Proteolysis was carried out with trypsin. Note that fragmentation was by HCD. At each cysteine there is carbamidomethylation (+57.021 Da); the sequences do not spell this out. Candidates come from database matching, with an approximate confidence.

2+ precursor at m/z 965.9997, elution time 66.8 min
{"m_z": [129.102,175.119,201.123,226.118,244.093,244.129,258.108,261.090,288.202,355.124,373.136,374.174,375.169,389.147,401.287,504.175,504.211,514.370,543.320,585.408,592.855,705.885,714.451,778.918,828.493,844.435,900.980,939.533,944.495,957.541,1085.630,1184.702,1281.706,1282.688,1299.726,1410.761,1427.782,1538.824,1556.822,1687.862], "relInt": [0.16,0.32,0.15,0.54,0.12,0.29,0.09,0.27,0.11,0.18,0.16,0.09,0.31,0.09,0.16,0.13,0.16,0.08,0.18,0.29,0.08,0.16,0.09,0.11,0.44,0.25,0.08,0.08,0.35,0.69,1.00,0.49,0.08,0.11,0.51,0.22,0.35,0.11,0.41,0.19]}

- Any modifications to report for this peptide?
  Yes. Modification list: carbamylation on the N-terminus.

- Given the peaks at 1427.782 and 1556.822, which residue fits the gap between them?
  The two peaks differ by 129.040; this matches glutamate (E), residue mass 129.043.

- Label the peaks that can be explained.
  - 175.119: y(1)
- 288.202: y(2)
- 401.287: y(3)
- 514.370: y(4)
- 585.408: y(5)
- 714.451: y(6)
- 828.493: y(7)
- 957.541: y(8)
- 1085.630: y(9)
- 543.320: y(9)^2
- 1184.702: y(10)
- 592.855: y(10)^2
- 1299.726: y(11)
- 1427.782: y(12)
- 1556.822: y(13)
- 778.918: y(13)^2
- 1687.862: y(14)
- 844.435: y(14)^2
- 900.980: y(15)^2
- 244.129: b(2)
- 375.169: b(3)
- 504.211: b(4)
- 939.533: y(8)-H2O
- 1281.706: y(11)-H2O
- 1282.688: y(11)-NH3
- 1410.761: y(12)-NH3
- 705.885: y(12)-NH3^2
- 1538.824: y(13)-H2O
- 226.118: b(2)-H2O
- 244.093: internal QD
- 258.108: internal EQ
- 261.090: internal ME
- 355.124: internal EQD-H2O
- 373.136: internal EQD
- 374.174: internal LME
- 389.147: internal MEQ
- 504.175: internal MEQD

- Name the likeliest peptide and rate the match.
  (carb)-SLMEQDVKENEALLLR
Assignment confidence: 0.99

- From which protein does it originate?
  Fermitin family homolog 2 (FERMT2, Q96AC1), residues 258 to 273.